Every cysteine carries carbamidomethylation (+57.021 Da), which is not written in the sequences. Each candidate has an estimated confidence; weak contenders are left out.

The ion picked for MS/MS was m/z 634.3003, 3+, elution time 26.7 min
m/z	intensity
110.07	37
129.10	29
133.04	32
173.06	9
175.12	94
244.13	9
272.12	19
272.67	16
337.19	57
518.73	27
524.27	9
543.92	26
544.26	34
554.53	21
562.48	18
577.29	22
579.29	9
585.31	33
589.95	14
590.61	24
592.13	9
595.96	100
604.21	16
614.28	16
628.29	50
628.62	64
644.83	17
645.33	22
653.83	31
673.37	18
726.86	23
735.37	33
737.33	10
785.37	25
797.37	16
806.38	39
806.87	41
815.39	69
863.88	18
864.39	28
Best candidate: N(deam)GVCYHQRPDENVRR 0.99
Molecular formula: C77H121N29O26S
Matched intensity: 75%
Bond coverage: 9 of 14
Protein: Transmembrane protein 190 (TMEM190, Q8WZ59)
Organism: Homo sapiens
Observed mass: 1899.879 Da
Stretches of unproven order: Q7-D10, N12-R14
Ions assigned: 110.07 = imm H; 133.04 = imm C(cam); 173.06 = b2; 175.12 = y1; 244.13 = a3; 272.12 = b3; 272.67 = y4²⁺; 337.19 = y5²⁺; 543.92 = y12³⁺; 544.26 = y12³⁺ 13C; 585.31 = y9²⁺; 595.96 = y14³⁺; 628.29 = prec-H2O³⁺; 628.62 = prec-NH3³⁺; 644.83 = y10-H2O²⁺; 645.33 = y10-NH3²⁺; 653.83 = y10²⁺; 673.37 = y5; 726.86 = y11-NH3²⁺; 735.37 = y11²⁺; 806.38 = y12-H2O²⁺; 806.87 = y12-NH3²⁺; 815.39 = y12²⁺; 863.88 = b14²⁺

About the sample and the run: The sample analysed here came from Homo sapiens. The sample: material: ejaculated spermatozoa. Digested with trypsin. MS2 fragmentation method: HCD.